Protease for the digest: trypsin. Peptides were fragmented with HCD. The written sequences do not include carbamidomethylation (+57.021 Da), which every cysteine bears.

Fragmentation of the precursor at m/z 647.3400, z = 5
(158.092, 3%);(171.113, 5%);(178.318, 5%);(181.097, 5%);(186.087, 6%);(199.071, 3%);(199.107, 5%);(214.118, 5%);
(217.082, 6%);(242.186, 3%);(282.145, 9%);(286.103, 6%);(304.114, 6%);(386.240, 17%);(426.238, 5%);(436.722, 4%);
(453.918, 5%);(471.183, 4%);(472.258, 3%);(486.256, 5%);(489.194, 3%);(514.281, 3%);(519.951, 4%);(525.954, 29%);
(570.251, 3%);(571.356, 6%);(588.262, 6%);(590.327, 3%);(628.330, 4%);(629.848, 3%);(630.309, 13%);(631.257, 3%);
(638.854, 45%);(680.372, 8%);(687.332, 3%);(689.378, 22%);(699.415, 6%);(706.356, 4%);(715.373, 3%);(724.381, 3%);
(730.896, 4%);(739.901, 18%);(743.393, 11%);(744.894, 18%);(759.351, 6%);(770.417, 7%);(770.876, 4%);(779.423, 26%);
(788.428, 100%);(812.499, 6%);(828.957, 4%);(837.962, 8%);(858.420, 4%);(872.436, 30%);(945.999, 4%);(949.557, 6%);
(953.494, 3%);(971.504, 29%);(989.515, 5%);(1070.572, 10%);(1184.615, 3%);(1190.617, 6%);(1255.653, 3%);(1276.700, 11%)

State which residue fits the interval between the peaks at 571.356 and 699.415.
Measured gap 128.059 versus residue mass 128.059: a match to glutamine (Q).

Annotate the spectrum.
386.240,y4
571.356,y6 +GK
699.415,y7 +Q
812.499,y8 +L
949.557,y9 +H
590.327,y11++ +TE
1276.700,y12 +P
638.854,y12++
426.238,y12+++
689.378,y13++ +T
739.901,y14++ +T
788.428,y15++ +P
525.954,y15+++
837.962,y16++ +V
945.999,y18++ +SE
989.515,y19++ +S
242.186,b2 +LK
630.309,b6
743.393,b7 +I
872.436,b8 +E
436.722,b8++
971.504,b9 +V
486.256,b9++
1070.572,b10 +V
1184.615,b11 +N
1255.653,b12 +A
628.330,b12++
629.848,y12-H2O++
680.372,y13-H2O++
730.896,y14-H2O++
779.423,y15-H2O++
828.957,y16-H2O++
199.107,b4-NH3++
953.494,b9-H2O
706.356,b14-H2O++
770.876,b15-H2O++
158.092,NA-CO internal
186.087,NA internal
199.071,SE-H2O internal
214.118,VN internal
217.082,SE internal
286.103,SSE-H2O internal
304.114,SSE internal

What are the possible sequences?
LKDGSEIEVVNASSEVPTTPTEHLQGKPAAK
How sure: secure